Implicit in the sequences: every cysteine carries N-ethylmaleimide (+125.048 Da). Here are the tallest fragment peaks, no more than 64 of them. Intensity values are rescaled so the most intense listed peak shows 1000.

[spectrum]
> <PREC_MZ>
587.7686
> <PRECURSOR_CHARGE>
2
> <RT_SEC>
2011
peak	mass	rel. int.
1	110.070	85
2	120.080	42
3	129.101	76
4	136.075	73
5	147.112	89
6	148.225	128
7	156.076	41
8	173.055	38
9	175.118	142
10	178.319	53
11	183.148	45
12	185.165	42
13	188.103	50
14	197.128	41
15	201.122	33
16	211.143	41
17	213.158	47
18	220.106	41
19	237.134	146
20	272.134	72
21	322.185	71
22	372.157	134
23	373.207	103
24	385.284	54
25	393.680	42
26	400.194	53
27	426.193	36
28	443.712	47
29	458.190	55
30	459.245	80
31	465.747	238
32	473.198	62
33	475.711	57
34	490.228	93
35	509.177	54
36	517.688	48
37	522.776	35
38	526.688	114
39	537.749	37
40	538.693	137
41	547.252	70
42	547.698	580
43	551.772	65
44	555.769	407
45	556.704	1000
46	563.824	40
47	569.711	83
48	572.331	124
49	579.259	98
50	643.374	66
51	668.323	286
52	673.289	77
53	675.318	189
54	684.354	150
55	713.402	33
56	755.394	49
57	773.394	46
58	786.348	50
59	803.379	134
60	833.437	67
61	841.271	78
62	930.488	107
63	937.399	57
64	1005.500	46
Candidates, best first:
  (-17.03)-QIM(+15.99)QSEHFR (confidence 99%)
Modifications: cyclisation to pyroglutamate on the N-terminus and oxidation on M3; Monoisotopic mass: 1173.5237 Da; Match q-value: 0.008; Residues whose order the peaks leave open: Q1-I2, S5-E6
Annotation: y1 = 175.118, y2 = 322.185, y3 = 459.245, y5 = 675.318, y6 = 803.379, y7++ = 475.711, b3 = 372.157, y6-NH3 = 786.348, y6-NH3++ = 393.680, y7-CH4SO++ = 443.712, a2 = 197.128, prec-CH4SO++ = 555.769, prec-NH3++ = 579.259, imm H = 110.070, imm F = 120.080

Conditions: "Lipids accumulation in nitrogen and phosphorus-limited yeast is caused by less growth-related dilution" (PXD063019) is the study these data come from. Species in the dataset: Yarrowia lipolytica and Rhodotorula toruloides. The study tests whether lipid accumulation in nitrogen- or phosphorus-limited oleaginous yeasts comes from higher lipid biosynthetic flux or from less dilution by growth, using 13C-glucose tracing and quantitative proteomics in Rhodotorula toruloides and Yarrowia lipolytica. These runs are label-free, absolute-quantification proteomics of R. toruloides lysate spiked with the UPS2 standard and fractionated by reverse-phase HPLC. Conditions of this sample: strain: IFO0880; material: cells; method: label-free data-dependent acquisition, Orbitrap Fusion Lumos. The protein sample was treated with trypsin for digestion. Tandem mass spectra were obtained by HCD.